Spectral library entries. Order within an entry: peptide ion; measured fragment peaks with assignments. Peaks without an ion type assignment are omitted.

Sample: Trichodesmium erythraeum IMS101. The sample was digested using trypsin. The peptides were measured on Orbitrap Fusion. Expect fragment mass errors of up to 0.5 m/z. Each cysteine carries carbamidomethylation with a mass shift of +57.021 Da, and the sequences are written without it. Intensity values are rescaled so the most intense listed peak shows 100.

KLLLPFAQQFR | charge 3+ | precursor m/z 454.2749
175.03	32 [y1]
305.05	8 [y2-NH3]
322.14	21 [y2]
327.22	17 [a3]
355.19	24 [b3]
433.13	9 [y3-NH3]
450.15	49 [y3]
451.17	19 [y3 isotope]
468.28	100 [b4]
469.20	36 [b4 isotope]
560.24	16 [y9^2+ or y4-H2O]
565.29	38 [b5]
566.32	13 [b5 isotope]
578.18	65 [y4]
579.18	31 [y4 isotope]
649.24	93 [y5]
650.19	41 [y5 isotope]
712.43	30 [b6]
713.42	9 [b6 isotope]
796.29	22 [y6]
Confidence: confident

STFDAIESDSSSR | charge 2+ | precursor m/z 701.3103
157.07	2 [y1-H2O]
161.01	9 [a2]
170.99	5 [b2-H2O]
175.10	7 [y1]
189.07	14 [b2]
318.04	6 [b3-H2O]
332.09	3 [y3-NH3]
349.18	4 [y3]
418.10	3 [y4-H2O]
419.17	8 [y4-NH3]
433.11	8 [b4-H2O]
436.16	37 [y4]
451.10	9 [b4]
452.15	3 [b4 isotope]
504.15	8 [b5-H2O]
522.17	7 [b5]
551.15	11 [y5]
621.23	4 [y6-NH3]
638.20	39 [y6]
639.21	8 [y6 isotope]
749.18	12 [y7-H2O]
767.22	100 [y7]
768.18	26 [y7 isotope]
862.27	3 [y8-H2O]
880.32	61 [y8]
881.32	17 [y8 isotope]
951.37	36 [y9]
952.37	14 [y9 isotope]
1049.36	3 [y10-NH3]
1066.35	39 [y10]
1067.37	14 [y10 isotope]
1213.39	15 [y11]
1214.43	7 [y11 isotope]
Confidence: confident

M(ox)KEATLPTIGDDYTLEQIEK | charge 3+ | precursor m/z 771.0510
129.02	15 [y1-H2O]
136.08	19 [imm Y]
258.10	31 [b2-H2O or y2-H2O]
276.06	40 [y2 or b2]
371.11	40 [y3-H2O]
389.17	25 [y3]
405.14	20 [b3]
476.11	14 [b4]
500.17	23 [y4-NH3]
517.25	42 [y4]
518.23	15 [y4 isotope]
559.15	18 [b5-H2O]
577.24	16 [b5]
628.25	21 [y5-H2O]
646.26	60 [y5]
647.23	19 [y5 isotope]
672.22	33 [b6-H2O]
690.28	100 [b6]
691.31	48 [b6 isotope]
759.29	56 [y6]
760.27	31 [y6 isotope]
842.37	14 [y7-H2O]
860.35	58 [y7]
861.34	31 [y7 isotope]
870.34	51 [b8-H2O]
871.36	33 [b8-H2O isotope]
888.33	26 [b8]
1023.45	20 [y8]
1138.49	25 [y9]
1253.42	21 [y10]
1254.52	21 [y10 isotope]
1310.58	49 [y11]
Confidence: confident

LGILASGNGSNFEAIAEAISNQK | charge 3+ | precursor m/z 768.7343
171.11	41 [b2]
258.02	24 [y2-NH3]
275.10	20 [y2]
284.10	28 [b3]
369.18	19 [a4]
389.17	26 [y3]
397.17	25 [b4]
459.17	26 [y4-NH3]
476.15	58 [y4]
477.14	17 [y4 isotope]
527.24	18 [a6]
566.17	27 [b12^2+]
589.25	61 [y5]
594.29	17 [b7-H2O]
630.77	18 [b13^2+]
660.24	49 [y6]
761.42	18 [y14^2+]
789.28	48 [y7]
790.29	30 [y7 isotope]
843.34	22 [y8-NH3]
852.35	18 [b10-H2O]
860.32	100 [y8]
861.28	39 [y8 isotope]
966.39	19 [b11-H2O]
973.37	30 [y9]
1044.43	25 [y10]
1131.39	17 [b12]
1331.59	22 [b14]
Confidence: confident

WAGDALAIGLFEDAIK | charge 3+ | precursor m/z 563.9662
147.01	51 [y1]
159.04	29 [imm W]
330.97	50 [y3]
399.70	35 [b8^2+]
428.15	29 [b9^2+ or y4-H2O]
446.28	37 [y4]
447.01	55 [y8^2+]
575.20	35 [y5]
722.25	100 [y6]
798.52	40 [b8]
835.43	38 [y7]
892.43	79 [y8]
893.37	57 [y8 isotope]
1005.43	30 [y9]
Confidence: confident